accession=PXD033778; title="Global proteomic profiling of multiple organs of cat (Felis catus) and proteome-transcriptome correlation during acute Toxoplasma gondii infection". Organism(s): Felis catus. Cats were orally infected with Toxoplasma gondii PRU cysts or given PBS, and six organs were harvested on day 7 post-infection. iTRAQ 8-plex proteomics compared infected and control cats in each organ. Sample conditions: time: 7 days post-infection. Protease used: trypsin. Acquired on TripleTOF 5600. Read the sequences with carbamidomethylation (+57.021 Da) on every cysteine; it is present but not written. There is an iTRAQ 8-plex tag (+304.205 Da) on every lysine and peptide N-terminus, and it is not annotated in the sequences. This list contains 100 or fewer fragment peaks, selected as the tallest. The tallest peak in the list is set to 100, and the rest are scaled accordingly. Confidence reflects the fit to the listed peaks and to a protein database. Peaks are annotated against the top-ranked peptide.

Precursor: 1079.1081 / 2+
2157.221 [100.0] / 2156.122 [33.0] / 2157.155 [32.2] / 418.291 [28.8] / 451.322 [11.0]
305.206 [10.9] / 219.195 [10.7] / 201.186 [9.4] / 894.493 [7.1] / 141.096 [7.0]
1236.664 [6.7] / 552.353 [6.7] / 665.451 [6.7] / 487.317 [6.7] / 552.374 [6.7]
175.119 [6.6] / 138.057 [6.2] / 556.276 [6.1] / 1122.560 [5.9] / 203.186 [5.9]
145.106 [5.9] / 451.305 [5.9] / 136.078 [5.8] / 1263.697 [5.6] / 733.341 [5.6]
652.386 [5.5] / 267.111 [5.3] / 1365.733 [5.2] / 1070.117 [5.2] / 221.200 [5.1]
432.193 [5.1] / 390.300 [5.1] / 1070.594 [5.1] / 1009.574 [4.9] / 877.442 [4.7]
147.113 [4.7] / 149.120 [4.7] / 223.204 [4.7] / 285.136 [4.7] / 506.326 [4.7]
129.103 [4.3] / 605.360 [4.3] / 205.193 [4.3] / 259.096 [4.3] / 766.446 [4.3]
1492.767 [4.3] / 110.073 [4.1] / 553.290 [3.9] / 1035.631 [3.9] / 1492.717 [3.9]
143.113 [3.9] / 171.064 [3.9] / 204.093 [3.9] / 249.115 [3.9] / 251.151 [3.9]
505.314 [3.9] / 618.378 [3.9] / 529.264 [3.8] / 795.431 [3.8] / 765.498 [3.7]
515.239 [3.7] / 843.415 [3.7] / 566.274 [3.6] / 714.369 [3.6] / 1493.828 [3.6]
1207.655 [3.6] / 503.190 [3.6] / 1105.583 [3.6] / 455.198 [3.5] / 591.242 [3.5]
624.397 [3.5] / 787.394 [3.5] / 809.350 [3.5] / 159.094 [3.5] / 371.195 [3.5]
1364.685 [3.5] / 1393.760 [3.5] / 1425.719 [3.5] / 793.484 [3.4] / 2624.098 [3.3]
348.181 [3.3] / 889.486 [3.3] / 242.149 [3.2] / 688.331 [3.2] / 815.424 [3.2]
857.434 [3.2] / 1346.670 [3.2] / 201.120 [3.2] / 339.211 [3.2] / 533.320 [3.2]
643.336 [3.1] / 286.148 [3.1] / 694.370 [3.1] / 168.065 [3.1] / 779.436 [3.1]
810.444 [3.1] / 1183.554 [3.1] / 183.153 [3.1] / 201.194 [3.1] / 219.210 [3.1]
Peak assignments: y1 (451.322), y2 (552.374), y3 (665.451), y6 (1035.631), y8 (1263.697), b1 (418.291), b3 (652.386), b10 (1492.767), b2-H2O (487.317), b7-NH3 (1105.583), a1 (390.300), a3 (624.397), p-H2O++ (1070.117), p-NH3++ (1070.594), p (2157.221)
Rank 1: ISFLENNLEQLTK - 0.90
Precursor mass error: -13.2 ppm
Bonds covered: 7 of 12
Order not shown by the fragments: S2-F3, L4-E5, L8-Q10